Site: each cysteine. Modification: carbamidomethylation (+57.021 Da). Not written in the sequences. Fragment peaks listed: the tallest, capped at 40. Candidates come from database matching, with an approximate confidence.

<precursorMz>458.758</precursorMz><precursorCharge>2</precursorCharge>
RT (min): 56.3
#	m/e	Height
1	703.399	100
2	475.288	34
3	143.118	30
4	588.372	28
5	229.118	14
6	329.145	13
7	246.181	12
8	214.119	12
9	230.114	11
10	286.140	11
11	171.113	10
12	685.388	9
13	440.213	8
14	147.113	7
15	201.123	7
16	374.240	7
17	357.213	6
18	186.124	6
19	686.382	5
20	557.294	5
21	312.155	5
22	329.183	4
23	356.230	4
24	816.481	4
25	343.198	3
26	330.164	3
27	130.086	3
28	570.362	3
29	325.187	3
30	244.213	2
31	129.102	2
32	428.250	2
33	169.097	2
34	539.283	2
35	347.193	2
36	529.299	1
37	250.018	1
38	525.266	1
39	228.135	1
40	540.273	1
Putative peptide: (carb)-GIDLTQVK (confidence 85%)
Modifications: carbamylation on the N-terminus
Bonds covered: 7 of 7
Protein's organism: Mus musculus
Observed mass: 915.501 Da
Fragment annotation: 129.102: y1-H2O, 130.086: y1-NH3, 147.113: y1, 186.124: a2, 201.123: int. ID-CO, 214.119: b2, 228.135: int. QV, 229.118: int. ID, 230.114: int. TQ, 246.181: y2, 312.155: int. DLT-H2O, 329.145: b3, 329.183: int. TQV, 330.164: int. DLT, 343.198: y6-H2O^2+, 356.230: y3-H2O, 357.213: y3-NH3, 374.240: y3, 475.288: y4, 525.266: b5-H2O, 570.362: y5-H2O, 588.372: y5, 685.388: y6-H2O, 703.399: y6, 816.481: y7

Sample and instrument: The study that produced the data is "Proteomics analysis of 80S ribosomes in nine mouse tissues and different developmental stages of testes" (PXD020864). Biological source: Mus musculus. Sample details: material: kidney; time: adult; extract: 80S ribosome (monosome) proteins. Proteolysis: trypsin. Recorded with HCD fragmentation (instrument: Orbitrap Fusion Lumos).